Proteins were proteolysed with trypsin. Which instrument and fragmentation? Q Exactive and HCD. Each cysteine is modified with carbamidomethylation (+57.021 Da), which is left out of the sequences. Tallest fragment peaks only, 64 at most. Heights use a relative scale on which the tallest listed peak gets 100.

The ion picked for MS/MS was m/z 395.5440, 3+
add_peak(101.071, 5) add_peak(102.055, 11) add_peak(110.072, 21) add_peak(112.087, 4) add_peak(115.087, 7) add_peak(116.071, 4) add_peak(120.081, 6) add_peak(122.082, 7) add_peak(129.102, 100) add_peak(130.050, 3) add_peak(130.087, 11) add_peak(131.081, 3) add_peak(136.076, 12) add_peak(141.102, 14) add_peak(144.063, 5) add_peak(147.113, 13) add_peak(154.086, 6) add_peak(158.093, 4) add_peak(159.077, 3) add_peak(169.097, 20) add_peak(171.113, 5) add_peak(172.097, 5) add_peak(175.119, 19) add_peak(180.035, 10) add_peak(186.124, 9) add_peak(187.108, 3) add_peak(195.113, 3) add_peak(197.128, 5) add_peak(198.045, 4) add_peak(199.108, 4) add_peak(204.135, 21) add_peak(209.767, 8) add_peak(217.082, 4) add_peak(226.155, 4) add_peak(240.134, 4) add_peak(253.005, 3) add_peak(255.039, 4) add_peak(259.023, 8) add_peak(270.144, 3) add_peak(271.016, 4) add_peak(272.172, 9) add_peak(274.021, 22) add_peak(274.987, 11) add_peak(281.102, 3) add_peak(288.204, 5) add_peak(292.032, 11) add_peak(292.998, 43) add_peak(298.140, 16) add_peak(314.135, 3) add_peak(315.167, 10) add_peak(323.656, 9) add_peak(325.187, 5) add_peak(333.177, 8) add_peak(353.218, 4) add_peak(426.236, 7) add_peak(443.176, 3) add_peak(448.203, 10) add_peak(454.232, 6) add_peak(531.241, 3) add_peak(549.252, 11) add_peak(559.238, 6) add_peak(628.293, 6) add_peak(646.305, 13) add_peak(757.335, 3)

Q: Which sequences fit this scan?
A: IKPAEPTDEGK - 99%

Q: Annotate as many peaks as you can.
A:
Imm-E: 102.055
y1-H2O: 129.102
y1-NH3: 130.087
y1: 147.113
y2-H2O: 186.124
y2-NH3: 187.108
b4-NH3^2: 197.128
y2: 204.135
internal-PAE: 298.140
internal-PTD: 314.135
y3-H2O: 315.167
y6^2: 323.656
y3: 333.177
internal-KPAE: 426.236
internal-EPTD: 443.176
y4: 448.203
y5-H2O: 531.241
y5: 549.252
y6-H2O: 628.293
y6: 646.305
y7-H2O: 757.335